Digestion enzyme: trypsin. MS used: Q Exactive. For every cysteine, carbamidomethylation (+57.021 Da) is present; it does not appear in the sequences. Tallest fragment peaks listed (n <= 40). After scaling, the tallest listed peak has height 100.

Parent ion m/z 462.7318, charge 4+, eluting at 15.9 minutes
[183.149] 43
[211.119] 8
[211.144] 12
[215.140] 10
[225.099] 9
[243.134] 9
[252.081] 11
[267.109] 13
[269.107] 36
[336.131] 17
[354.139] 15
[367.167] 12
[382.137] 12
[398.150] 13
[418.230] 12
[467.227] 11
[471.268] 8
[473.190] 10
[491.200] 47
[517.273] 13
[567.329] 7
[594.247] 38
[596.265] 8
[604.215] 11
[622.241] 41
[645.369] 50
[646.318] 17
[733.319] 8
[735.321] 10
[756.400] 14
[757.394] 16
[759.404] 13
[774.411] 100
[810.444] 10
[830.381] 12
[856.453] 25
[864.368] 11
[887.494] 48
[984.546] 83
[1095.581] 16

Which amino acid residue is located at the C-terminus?
Residue: lysine (K).

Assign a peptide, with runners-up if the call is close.
MHESHLEPIEARPSSK
Estimated confidence: 99%

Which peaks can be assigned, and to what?
y4: 418.230
y6: 645.369
y7: 774.411
y8: 887.494
y9: 984.546
b2: 269.107
b3: 398.150
b5: 622.241
b6: 735.321
b7: 864.368
y7-H2O: 756.400
y10-H2O: 1095.581
a5: 594.247
int. PI-CO: 183.149
int. PI: 211.144
int. LE-CO: 215.140
int. SH: 225.099
int. LE: 243.134
int. HE: 267.109
int. HES-H2O: 336.131
int. HES: 354.139
int. ESHL: 467.227
int. HESH: 491.200
int. PIEAR: 567.329

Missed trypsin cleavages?
No.